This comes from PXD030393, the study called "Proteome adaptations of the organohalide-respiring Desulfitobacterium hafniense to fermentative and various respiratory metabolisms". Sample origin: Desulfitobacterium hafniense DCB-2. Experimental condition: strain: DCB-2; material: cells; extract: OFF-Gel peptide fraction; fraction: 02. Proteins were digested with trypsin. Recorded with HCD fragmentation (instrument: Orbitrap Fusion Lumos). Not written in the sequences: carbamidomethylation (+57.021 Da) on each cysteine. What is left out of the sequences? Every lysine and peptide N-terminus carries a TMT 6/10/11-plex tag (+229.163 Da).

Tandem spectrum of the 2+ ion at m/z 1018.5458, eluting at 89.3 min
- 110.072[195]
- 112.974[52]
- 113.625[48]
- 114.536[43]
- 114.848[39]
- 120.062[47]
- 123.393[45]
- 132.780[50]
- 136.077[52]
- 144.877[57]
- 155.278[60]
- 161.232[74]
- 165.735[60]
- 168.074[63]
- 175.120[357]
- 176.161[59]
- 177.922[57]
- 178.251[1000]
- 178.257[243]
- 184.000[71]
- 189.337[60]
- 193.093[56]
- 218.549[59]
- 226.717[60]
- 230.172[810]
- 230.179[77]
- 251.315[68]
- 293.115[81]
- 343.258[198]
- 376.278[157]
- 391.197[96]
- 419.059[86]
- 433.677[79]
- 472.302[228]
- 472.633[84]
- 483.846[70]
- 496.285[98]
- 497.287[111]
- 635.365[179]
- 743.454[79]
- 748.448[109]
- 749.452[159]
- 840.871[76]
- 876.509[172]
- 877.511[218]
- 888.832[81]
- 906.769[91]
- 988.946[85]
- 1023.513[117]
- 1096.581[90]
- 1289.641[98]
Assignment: IEYIQHSGFIVETDR, 99%
Theoretical neutral mass: 2035.0577 Da
Share of listed intensity explained: 37%
Bond coverage: 8 of 14
From protein: Hydrolase (Dhaf_4886, B8G0E4)
Residues: 12-26
Taxon: Desulfitobacterium hafniense
Measured neutral mass: 2035.077 Da
Residues whose order the peaks leave open: S7-E12, T13-D14
Ions assigned: whole tag = 230.172, y1 = 175.120, b2 = 472.302, b1 = 343.258, immonium H = 110.072, b3 = 635.365, b5 = 876.509, y9 = 1023.513, b4 = 748.448, y3 = 391.197, immonium Y = 136.077